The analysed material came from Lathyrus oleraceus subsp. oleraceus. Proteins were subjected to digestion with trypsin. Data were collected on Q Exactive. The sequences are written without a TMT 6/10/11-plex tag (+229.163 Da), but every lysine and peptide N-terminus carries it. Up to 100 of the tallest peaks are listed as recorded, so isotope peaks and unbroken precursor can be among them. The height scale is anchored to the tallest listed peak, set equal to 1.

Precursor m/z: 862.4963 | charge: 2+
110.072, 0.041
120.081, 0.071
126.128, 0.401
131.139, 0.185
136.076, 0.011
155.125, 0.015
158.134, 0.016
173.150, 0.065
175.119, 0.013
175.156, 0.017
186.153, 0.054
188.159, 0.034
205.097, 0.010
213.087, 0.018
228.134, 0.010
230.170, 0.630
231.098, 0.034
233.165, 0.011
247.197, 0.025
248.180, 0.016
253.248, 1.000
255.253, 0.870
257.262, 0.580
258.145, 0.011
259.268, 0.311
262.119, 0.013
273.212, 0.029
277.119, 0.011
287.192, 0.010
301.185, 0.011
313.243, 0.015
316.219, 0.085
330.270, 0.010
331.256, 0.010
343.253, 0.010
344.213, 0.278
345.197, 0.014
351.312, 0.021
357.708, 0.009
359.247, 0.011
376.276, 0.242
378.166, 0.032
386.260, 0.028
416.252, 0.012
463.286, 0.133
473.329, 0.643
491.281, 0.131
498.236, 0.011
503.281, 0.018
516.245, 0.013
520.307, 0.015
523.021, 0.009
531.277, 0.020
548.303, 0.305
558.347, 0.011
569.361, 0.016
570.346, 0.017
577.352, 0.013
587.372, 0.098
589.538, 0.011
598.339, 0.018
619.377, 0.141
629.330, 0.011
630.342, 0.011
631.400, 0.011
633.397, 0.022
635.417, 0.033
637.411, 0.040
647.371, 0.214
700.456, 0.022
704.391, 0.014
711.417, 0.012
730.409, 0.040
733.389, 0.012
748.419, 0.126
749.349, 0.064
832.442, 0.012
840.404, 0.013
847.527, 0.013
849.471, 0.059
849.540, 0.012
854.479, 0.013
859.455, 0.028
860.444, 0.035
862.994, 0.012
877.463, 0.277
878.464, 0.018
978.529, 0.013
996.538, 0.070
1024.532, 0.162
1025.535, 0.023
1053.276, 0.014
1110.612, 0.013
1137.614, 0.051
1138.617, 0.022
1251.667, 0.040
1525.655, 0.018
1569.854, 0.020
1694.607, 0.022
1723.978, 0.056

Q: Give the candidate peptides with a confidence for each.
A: NFGVTEFINPK (prob. 0.99)

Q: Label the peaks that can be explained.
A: 120.08: F immonium, 126.13: reporter ion, 131.14: reporter ion, 230.17: intact tag, 258.15: int. GVT, 316.22: a1, 344.21: b1, 359.25: y1-NH3, 376.28: y1, 378.17: int. TEF, 463.29: a2, 473.33: y2, 491.28: b2, 520.31: a3, 531.28: b3-NH3, 548.30: b3, 569.36: y3-H2O, 570.35: y3-NH3, 587.37: y3, 619.38: a4, 630.34: b4-NH3, 647.37: b4, 700.46: y4, 730.41: b5-H2O, 748.42: b5, 847.53: y5, 849.47: a6, 859.46: b6-H2O, 877.46: b6, 878.46: b6 M+1, 996.54: a7, 1024.53: b7, 1025.54: b7 M+1, 1137.61: b8, 1138.62: b8 M+1, 1251.67: b9, 1723.98: prec

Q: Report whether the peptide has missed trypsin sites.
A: The peptide contains none.